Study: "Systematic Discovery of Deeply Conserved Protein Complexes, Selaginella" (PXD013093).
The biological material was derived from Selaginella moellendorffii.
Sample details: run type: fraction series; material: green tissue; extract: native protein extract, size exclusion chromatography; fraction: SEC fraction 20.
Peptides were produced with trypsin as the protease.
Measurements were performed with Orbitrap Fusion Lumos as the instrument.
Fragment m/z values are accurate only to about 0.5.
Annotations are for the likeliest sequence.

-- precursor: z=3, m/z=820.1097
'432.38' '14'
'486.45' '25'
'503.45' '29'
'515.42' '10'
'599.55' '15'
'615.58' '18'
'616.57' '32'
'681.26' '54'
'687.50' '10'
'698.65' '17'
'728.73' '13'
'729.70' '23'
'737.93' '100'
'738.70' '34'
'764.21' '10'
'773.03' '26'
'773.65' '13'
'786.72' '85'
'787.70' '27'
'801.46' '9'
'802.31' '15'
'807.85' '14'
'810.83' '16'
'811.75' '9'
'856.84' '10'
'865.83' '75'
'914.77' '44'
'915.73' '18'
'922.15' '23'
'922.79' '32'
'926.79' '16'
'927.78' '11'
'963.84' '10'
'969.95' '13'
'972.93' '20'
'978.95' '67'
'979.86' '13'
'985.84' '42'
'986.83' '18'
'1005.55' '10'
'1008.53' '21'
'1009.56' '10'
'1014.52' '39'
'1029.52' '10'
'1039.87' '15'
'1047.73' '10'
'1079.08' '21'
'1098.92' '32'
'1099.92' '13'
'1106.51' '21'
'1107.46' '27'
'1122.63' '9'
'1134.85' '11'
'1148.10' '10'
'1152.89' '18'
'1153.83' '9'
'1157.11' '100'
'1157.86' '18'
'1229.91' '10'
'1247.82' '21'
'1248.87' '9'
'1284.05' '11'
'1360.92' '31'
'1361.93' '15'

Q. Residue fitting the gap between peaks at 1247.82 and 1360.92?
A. The peaks are 113.10 apart, matching leucine or isoleucine (L/I) with residue mass 113.08.

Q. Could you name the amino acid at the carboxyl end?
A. Lysine [K].

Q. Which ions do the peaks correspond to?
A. y8 = 786.72, b18²⁺ = 865.83, b20²⁺ = 978.95, b14²⁺ = 681.26, y9 = 914.77, y10 = 985.84, b21²⁺ = 1014.52, y11 = 1098.92, y6 = 616.57, b14 = 1360.92, y5 = 503.45, b23²⁺ = 1107.46, y8 13C = 787.70, b16²⁺ = 773.03, y5-NH3 = 486.45, y7 = 729.70, b19²⁺ = 922.15, y21²⁺ = 1008.53, b13 = 1247.82, y20²⁺ = 972.93, b13-H2O²⁺ = 615.58, y10 13C = 986.83, y9 13C = 915.73, b14 13C = 1361.93, y6-NH3 = 599.55, y16²⁺ = 807.85, y4 = 432.38, b20-H2O²⁺ = 969.95, b15-H2O²⁺ = 728.73, y11 13C = 1099.92, b12 = 1134.85, b11 = 1047.73, b18-H2O²⁺ = 856.84, b16-H2O²⁺ = 764.21, b5 = 515.42, b7 = 687.50, b13 13C = 1248.87

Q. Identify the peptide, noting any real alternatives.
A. TNDLAGDGTTTSLILAQGLIAEGVK
Confidence: secure

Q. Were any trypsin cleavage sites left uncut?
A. Missed cleavages: none.

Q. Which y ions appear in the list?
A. y4, y5, y6, y7, y8, y9, y10, y11, y16, y20 and y21.

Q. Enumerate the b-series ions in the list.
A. b5, b7, b11, b12, b13, b14, b16, b18, b19, b20, b21 and b23.

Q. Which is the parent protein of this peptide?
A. RuBisCO large subunit-binding protein subunit beta, chloroplastic (SELMODRAFT_271545, D8SG19), residues 130 to 154 (not unique: other genes encoding it, 1).